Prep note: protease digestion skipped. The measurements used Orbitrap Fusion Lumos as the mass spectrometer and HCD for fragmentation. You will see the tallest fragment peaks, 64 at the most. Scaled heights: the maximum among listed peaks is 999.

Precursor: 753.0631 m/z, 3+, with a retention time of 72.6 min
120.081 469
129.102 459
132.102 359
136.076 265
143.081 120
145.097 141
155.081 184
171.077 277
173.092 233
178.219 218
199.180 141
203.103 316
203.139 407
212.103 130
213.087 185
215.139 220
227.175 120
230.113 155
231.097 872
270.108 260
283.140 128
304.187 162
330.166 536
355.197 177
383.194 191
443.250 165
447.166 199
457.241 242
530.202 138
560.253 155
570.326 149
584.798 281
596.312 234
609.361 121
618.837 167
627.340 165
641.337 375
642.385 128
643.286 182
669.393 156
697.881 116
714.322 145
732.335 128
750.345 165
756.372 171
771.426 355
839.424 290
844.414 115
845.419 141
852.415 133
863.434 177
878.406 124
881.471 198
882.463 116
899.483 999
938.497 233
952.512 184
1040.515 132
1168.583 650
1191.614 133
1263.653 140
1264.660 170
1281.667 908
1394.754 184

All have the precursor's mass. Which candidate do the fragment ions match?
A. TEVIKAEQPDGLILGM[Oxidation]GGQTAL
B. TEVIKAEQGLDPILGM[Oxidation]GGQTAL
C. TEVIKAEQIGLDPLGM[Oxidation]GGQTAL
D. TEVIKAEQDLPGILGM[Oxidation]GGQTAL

Candidate A, TEVIKAEQPDGLILGM[Oxidation]GGQTAL. Ion types: b and y; matched: 17 for A, 15 for B, 13 for C and 15 for D.

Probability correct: 0.99
Peak assignments:
y1	132.102
y2	203.139
y3	304.187
y8	750.345
y9	863.434
b2	231.097
b3	330.166
b4	443.250
b6	642.385
b7	771.426
b8	899.483
b11	1168.583
b11^2+	584.798
b12	1281.667
b12^2+	641.337
b13	1394.754
b13^2+	697.881
y8-18	732.335
y9-18	845.419
b2-18	213.087
b8-18	881.471
b8-17	882.463
b12-18	1263.653
a2	203.103
internal TA-28	145.097
internal TA-18	155.081
internal TA	173.092
internal LI-28	199.180
internal QT-18	212.103
internal LI	227.175
internal QT	230.113
internal PDG	270.108
internal PDGL	383.194
internal KAEQ	457.241
internal PDGLIL	609.361
b12-18 isotope	1264.660